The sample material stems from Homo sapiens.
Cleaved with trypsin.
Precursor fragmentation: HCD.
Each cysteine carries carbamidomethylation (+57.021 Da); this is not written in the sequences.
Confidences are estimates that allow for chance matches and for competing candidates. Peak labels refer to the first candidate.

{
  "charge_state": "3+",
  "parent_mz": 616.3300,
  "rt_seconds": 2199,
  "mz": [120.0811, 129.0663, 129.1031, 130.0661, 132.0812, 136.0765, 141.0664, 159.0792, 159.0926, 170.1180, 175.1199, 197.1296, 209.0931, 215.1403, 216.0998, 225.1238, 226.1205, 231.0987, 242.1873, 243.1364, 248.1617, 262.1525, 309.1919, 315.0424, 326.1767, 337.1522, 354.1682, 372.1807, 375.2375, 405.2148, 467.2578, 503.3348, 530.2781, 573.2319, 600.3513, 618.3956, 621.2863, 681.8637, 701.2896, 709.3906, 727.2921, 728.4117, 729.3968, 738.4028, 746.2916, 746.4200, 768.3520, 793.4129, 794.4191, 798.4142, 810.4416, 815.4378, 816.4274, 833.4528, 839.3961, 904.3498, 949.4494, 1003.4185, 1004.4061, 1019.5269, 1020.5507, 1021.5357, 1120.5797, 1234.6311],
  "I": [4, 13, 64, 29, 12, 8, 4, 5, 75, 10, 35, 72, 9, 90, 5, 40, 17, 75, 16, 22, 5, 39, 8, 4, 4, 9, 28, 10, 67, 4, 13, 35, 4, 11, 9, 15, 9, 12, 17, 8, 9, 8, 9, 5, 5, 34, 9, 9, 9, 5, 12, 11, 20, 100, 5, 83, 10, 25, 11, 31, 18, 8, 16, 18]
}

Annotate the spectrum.
y(7) = 833.45; a(2) = 215.14; imm(W) = 159.09; y(3) = 375.24; b(2)-H2O = 225.12; y(2) = 262.15; y(4) = 503.33; y(1) = 175.12; y(6) = 746.42; y(8) = 1019.53; b(3)-H2O = 354.17; b(2) = 243.14; y(7)-NH3 = 816.43; y(10) = 1234.63; y(9) = 1120.58; int. LK = 242.19; b(4)-H2O = 467.26; y(11)++ = 681.86; b(7)-H2O = 810.44; y(7)-H2O = 815.44; b(3) = 372.18; y(13)-NH3++ = 794.42; y(6)-NH3 = 729.40; y(5)-NH3 = 600.35; b(13)++ = 793.41; y(6)-H2O = 728.41; y(5)++ = 309.19; b(6)-H2O = 709.39; int. NT = 216.10; y(12)++ = 738.40; int. KNTW = 530.28

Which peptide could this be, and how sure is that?
ELELKNTWSENKLSR
Est. probability: 99%

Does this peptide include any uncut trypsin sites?
The missed-cleavage count is 2, with no cut after K5 and K12.

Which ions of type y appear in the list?
y1, y2, y3, y4, y5, y6, y7, y8, y9, y10, y11 and y12.

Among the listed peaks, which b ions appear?
b2, b3 and b13.

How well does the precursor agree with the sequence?
With a calculated m/z of 616.3268, the error comes to +5.2 ppm.